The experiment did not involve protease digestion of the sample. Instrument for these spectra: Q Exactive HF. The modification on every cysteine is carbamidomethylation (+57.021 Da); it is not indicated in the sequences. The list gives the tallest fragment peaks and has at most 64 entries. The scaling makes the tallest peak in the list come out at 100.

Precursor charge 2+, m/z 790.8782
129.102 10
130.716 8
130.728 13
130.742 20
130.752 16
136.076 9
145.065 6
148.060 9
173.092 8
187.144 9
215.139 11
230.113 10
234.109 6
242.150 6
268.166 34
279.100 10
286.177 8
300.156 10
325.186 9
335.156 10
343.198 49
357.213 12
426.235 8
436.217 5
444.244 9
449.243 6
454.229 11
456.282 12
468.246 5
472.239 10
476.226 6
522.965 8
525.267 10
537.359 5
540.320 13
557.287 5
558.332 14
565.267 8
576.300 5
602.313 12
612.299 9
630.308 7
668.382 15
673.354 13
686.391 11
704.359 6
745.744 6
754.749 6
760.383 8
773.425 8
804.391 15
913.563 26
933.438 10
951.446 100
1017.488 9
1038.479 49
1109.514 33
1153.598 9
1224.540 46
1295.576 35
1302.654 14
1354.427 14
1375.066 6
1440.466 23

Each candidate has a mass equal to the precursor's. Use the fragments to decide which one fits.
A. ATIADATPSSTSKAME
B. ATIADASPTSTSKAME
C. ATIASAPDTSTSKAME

Answer: B
b and y ions that find a matching peak: 12 for A, 15 for B and 10 for C.

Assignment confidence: 99%
Explained peaks: 148.060 = y1, 173.092 = b2, 187.144 = TI-28 internal, 215.139 = TI internal, 268.166 = b3-18, 279.100 = y2, 286.177 = b3, 300.156 = IAD internal, 357.213 = b4, 444.244 = a5, 454.229 = b5-18, 472.239 = b5, 476.226 = y9^2, 525.267 = b6-18, 565.267 = y5, 602.313 = a7, 612.299 = b7-18, 630.308 = b7, 933.438 = y9-18, 951.446 = y9, 1038.479 = y10, 1109.514 = y11, 1224.540 = y12, 1295.576 = y13, 1302.654 = b14